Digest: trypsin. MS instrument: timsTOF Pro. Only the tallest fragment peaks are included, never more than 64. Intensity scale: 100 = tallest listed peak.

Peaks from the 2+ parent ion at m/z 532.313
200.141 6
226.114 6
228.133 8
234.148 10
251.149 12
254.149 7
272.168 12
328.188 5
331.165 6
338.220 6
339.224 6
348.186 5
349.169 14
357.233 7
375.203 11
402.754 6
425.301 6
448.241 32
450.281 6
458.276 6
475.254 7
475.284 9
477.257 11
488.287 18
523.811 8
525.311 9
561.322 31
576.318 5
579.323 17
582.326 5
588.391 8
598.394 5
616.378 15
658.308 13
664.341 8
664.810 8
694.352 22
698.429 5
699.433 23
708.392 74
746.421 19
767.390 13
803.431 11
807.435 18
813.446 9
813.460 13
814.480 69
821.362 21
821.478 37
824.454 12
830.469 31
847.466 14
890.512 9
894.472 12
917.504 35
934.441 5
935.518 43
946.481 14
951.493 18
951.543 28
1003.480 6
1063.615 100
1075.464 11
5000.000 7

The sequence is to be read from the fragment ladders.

At charge 2+, a precursor m/z of 532.313 gives a neutral mass of 1062.611 Da.

y series, reading in from the C-terminus, initial value water plus a proton (19.018):
y2 234.148: +215.130 = a gap that could be K + S
y3 349.169: +115.021 = D
y4 448.241: +99.072 = V
y5 561.322: +113.081 = L/I
y6 708.392: +147.070 = F
y7 821.478: +113.086 = L/I
y8 935.518: +114.040 = N
The gap from the last y ion to the whole peptide (MH+) is 128.10, which corresponds to K

The b ions, taken from the N-terminus, build up from a proton (1.007):
b 616.378: +615.371 = unidentified residues
b 830.469: +214.091 = a gap that could be D + V
b 917.504: +87.035 = S
Interval from the last b ion to the full peptide (MH+ less H2O): 128.10 = K

The assignment is KNIFLVDSK, and calculation gives its mass as 1062.607 Da. These steps cannot tell L from I.

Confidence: confident
Fragment assignments: precursor 1063.62, y6 708.39, y8 935.52, y7 821.48, b8 917.50, y4 448.24, b7 830.47, y5 561.32, int. NIFL 488.29, b5 616.38, y3 349.17, int. NIF 375.20, y2 234.15, b7-NH3 813.45, int. FLVD 475.25, b2-NH3 226.11, y3-H2O 331.17, b3-H2O 338.22, b6-NH3 698.43, int. LVD 328.19